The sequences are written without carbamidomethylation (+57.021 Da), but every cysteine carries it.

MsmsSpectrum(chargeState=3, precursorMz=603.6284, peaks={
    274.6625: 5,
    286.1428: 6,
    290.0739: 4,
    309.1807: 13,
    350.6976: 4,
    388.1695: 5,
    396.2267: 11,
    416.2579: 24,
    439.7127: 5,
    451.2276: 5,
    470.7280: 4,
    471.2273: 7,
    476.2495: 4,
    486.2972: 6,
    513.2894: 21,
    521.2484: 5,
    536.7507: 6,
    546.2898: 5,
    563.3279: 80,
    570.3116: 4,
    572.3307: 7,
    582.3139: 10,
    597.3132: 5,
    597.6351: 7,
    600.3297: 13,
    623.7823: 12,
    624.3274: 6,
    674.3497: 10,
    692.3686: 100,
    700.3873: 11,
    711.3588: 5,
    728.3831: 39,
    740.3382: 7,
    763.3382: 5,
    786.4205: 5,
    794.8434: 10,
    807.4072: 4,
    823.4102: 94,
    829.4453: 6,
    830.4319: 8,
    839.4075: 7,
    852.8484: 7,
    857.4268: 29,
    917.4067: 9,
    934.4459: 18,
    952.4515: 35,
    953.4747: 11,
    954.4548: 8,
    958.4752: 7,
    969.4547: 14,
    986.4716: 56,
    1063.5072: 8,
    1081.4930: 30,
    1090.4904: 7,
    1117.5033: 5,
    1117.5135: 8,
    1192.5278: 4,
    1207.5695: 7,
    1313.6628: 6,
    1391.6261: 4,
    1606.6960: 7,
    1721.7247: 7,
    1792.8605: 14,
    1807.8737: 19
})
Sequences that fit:
- RKPMSQEEMEFIQR | 0.99
Elemental formula: C76H125N23O24S2 | Explained intensity: 69% | Bond coverage: 8 of 13
Peaks accounted for:
416.2579: y3 +IQR
563.3279: y4 +F
692.3686: y5 +E
823.4102: y6 +M
952.4515: y7 +E
1081.4930: y8 +E
513.2894: b4
600.3297: b5 +S
728.3831: b6 +Q
857.4268: b7 +E
986.4716: b8 +E
1117.5135: b9 +M
623.7823: b10++ +E
674.3497: y5-H2O
934.4459: y7-H2O
1192.5278: y9-NH3
582.3139: b5-H2O
711.3588: b6-NH3
839.4075: b7-H2O
969.4547: b8-NH3
572.3307: a5
700.3873: a6
958.4752: a8

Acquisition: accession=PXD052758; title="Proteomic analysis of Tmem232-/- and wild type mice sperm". Sample species: Mus musculus. Recorded for this sample: material: sperm from caudal epididymis; time: 8 weeks old; multiplexed genotypes: Tmem232 knockout and wild type. Proteins were cut into peptides with trypsin. MS instrument: timsTOF Pro. Processing: isotope clusters collapsed and converted to charge 1; other peaks left as measured.